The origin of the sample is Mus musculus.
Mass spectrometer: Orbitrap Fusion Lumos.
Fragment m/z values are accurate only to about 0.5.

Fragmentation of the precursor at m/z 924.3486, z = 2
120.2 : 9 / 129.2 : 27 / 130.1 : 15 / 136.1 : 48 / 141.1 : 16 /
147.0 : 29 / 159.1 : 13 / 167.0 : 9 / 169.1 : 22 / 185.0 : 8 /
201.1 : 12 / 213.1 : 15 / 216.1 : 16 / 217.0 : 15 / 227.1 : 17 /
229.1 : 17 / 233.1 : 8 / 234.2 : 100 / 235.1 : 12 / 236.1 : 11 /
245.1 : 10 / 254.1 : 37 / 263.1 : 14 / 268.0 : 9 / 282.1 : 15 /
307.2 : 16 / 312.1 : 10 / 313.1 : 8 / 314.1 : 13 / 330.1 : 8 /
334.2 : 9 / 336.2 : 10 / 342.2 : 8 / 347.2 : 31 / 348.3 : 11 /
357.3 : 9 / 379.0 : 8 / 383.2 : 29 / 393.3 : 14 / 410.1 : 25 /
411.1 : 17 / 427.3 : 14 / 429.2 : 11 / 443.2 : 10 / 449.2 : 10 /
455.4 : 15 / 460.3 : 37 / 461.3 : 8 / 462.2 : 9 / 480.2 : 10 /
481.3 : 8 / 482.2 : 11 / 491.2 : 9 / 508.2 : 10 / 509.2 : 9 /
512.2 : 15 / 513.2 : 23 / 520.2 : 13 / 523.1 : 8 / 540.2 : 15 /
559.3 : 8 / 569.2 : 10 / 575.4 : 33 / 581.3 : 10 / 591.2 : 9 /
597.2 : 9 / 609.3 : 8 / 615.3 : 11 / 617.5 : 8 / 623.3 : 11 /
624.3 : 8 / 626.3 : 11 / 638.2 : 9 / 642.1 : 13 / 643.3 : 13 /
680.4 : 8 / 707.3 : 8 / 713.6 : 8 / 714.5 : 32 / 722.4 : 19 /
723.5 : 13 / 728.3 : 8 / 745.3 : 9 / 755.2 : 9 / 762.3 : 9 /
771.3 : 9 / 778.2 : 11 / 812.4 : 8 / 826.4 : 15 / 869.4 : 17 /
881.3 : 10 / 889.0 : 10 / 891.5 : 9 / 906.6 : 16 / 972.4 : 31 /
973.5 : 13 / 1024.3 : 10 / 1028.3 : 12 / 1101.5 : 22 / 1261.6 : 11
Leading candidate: APS[Phospho]S[Phospho]DEECFFDLLSK (99%)
Modifications: phosphorylation on S3 and phosphorylation on S4; Elemental formula: C74H112N16O33P2S; Mass error: +2.9 ppm; Explained intensity: 32%; Protein: G-protein-signaling modulator 1 (Gpsm1, Q6IR34); Protein's organism: Mus musculus; Precursor neutral mass: 1846.683 Da; Stretches of unproven order: S4-E6
Peak annotations:
F immonium 120.2
a2 141.1
y1 147.0
b2 169.1
y2-H2O 216.1
y2 234.2
b3 336.2
y3 347.2
y4 460.3
y4 13C 461.3
b5-H3PO4 520.2
y5 575.4
y6 722.4
b7-H3PO4 778.2
y7 869.4
b8-H3PO4 881.3
y14²⁺ 889.0
y8 972.4
y8 13C 973.5
b9-H3PO4 1028.3
y9 1101.5